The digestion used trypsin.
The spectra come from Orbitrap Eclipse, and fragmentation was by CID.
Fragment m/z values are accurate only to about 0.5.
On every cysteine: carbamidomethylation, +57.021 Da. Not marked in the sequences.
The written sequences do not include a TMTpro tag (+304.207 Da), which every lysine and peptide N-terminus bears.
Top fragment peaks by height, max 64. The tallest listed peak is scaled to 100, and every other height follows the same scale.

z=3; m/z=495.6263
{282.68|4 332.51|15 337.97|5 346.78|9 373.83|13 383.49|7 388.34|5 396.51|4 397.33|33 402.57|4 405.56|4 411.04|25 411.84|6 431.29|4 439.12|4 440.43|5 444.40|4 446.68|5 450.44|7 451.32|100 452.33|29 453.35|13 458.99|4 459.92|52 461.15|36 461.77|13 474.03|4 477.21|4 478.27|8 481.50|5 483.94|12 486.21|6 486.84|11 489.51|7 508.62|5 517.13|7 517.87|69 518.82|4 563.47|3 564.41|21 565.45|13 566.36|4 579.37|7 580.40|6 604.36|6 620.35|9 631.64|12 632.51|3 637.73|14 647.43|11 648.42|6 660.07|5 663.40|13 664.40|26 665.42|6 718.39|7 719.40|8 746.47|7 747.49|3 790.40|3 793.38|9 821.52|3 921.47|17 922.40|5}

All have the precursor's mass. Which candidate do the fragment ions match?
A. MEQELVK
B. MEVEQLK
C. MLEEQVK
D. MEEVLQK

Answer: B (MEVEQLK). How many b and y ions match? 6 for A, 11 for B, 1 for C and 7 for D.

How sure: 99%
What each peak is: 451.32 [y1]; 564.41 [y2]; 346.78 [y3^2]; 821.52 [y4]; 664.40 [b3]; 793.38 [b4]; 397.33 [b4^2]; 921.47 [b5]; 517.87 [b6^2]; 452.33 [y1 13C]; 665.42 [b3 13C]; 922.40 [b5 13C]